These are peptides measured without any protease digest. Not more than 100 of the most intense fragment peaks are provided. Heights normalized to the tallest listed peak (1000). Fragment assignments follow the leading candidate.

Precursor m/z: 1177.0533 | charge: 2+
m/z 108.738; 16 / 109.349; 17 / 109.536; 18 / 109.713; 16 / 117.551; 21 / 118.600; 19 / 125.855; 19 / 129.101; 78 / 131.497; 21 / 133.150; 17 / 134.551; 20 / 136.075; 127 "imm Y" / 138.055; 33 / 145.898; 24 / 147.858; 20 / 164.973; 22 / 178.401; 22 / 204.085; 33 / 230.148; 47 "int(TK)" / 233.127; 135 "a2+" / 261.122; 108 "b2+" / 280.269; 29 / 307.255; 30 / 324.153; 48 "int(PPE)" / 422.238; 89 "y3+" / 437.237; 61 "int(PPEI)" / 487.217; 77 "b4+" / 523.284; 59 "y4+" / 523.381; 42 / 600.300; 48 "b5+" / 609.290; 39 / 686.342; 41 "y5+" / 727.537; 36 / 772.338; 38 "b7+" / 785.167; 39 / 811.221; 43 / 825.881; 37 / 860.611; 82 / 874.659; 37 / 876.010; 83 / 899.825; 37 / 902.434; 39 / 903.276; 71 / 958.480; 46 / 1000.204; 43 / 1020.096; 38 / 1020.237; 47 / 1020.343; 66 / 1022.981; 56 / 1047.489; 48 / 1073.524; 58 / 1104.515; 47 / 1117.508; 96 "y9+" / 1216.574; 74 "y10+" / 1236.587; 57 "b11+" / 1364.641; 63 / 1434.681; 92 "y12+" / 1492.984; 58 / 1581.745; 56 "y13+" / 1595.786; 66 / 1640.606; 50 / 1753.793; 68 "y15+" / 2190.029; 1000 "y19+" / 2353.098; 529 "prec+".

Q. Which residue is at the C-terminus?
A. Q, that is, glutamine.

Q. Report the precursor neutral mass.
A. The neutral mass is 2352.092 Da, from (m/z − 1.00728) × 2.

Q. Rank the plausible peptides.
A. YPPEIGDFAFVTDNTYTKFQ
How sure: 99%

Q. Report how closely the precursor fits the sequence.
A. From the calculated m/z, 1177.0548, an error of -1.3 ppm follows.

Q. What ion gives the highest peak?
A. The ion observed at m/z 2190.029 is y19+. It represents the last 19 residues (PPEIGDFAFVTDNTYTKFQ), charge 1+.

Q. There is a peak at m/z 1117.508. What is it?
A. m/z 1117.508 is assigned as y9+, that is, the last 9 residues (TDNTYTKFQ), charge 1+.